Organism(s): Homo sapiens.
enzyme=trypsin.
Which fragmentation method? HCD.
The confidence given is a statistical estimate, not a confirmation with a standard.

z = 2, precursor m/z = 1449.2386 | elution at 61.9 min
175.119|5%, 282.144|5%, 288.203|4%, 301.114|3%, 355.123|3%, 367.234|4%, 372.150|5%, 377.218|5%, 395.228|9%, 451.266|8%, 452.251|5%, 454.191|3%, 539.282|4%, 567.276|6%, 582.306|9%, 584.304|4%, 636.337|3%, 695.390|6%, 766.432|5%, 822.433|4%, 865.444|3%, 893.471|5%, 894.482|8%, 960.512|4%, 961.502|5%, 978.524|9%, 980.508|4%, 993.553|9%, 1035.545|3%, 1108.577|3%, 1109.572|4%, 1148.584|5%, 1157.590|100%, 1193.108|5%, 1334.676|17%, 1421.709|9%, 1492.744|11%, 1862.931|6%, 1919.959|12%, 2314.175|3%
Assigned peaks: y1 (175.119), y2 (288.203), y3 (451.266), y4 (582.306), y5 (695.390), y6 (766.432), y7 (894.482), y8 (993.553), y9 (1108.577), y11 (1334.676), y12 (1421.709), y13 (1492.744), y17 (1862.931), y18 (1919.959), y22 (2314.175), y22++ (1157.590), y23++ (1193.108), b6 (584.304), b9 (865.444), b10 (978.524), b11 (1035.545), y22-H2O++ (1148.584), b6-NH3 (567.276), b10-H2O (960.512), b10-NH3 (961.502), internal PPS (282.144), internal NGE (301.114), internal NGEA (372.150), internal PPSL (395.228), internal PPSLG (452.251), internal PSLGPS (539.282)
Best hit: VLNGEAPPSLGPSSVASPEDVQALMYLR
Estimated confidence: very strong
Mods: none
Monoisotopic mass: 2896.4641 Da
Matched intensity: 89%
Cleavages seen: 17 of 27
Protein match: Polyamine deacetylase HDAC10 (HDAC10, Q969S8)
Location: 624-651
Taxon: Homo sapiens
Neutral mass: 2896.463 Da
Residues the ladder does not order: V1-E5, P7-S9, P12-V15, P18-E19